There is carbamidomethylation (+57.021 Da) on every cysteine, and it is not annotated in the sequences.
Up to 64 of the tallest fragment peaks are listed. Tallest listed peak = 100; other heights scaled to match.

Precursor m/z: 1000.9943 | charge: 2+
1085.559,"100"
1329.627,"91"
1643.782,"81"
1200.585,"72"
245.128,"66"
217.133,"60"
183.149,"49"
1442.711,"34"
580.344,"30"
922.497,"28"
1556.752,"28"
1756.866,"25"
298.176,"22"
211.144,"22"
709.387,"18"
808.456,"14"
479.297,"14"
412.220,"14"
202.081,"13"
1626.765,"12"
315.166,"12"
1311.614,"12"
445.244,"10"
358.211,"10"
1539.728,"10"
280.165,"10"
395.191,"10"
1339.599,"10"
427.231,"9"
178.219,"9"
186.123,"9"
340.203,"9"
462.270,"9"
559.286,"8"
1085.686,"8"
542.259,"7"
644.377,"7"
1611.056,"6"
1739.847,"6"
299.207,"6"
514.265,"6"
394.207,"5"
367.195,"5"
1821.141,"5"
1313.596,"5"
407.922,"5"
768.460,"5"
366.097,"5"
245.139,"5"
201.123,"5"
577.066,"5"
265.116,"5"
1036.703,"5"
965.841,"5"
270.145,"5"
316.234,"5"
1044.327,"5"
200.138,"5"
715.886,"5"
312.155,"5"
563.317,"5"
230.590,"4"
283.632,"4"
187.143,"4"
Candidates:
1. FPISNLEDYNVETYLR(me2) (0.90)
Formula: C92H137N21O29
Theoretical neutral mass: 1999.9891 Da
Mass error: -7.5 ppm
Intensity explained: 86%
Backbone bonds with an ion: 13 of 15
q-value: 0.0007
Protein: beta-N-acetylhexosaminidase (Fjoh_4808, A5FAG5)
Organism: Flavobacterium johnsoniae
Observed mass: 1999.974 Da
Interpreted peaks: y2 at 316.234 | y3 at 479.297 | y4 at 580.344 | y5 at 709.387 | y6 at 808.456 | y7 at 922.497 | y8 at 1085.559 | y9 at 1200.585 | y10 at 1329.627 | y11 at 1442.711 | y12 at 1556.752 | y13 at 1643.782 | y14 at 1756.866 | b2 at 245.128 | b3 at 358.211 | b4 at 445.244 | b5 at 559.286 | y1-NH3 at 186.123 | y2-NH3 at 299.207 | y3-NH3 at 462.270 | y4-NH3 at 563.317 | y10-H2O at 1311.614 | y12-NH3 at 1539.728 | y13-NH3 at 1626.765 | y14-NH3 at 1739.847 | b3-H2O at 340.203 | b4-H2O at 427.231 | b5-NH3 at 542.259 | a2 at 217.133 | internal-PI-CO at 183.149 | internal-IS at 201.123 | internal-SN at 202.081 | internal-PI at 211.144 | internal-TY at 265.116 | internal-PIS-H2O at 280.165 | internal-PIS at 298.176 | internal-ISN at 315.166 | internal-PISN at 412.220

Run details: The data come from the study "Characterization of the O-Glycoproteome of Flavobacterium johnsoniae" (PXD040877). Taxon: Flavobacterium johnsoniae UW101. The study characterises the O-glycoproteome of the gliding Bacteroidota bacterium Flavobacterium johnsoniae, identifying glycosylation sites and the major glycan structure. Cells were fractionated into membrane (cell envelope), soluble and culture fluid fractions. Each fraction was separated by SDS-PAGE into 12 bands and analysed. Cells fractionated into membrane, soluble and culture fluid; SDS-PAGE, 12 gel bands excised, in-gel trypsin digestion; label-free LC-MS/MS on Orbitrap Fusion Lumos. Experimental condition: strain: UW101; material: soluble fraction; extract: SDS-PAGE gel bands, trypsin digest. Peptides were generated by digestion with trypsin. Instrument used: Orbitrap Fusion Lumos.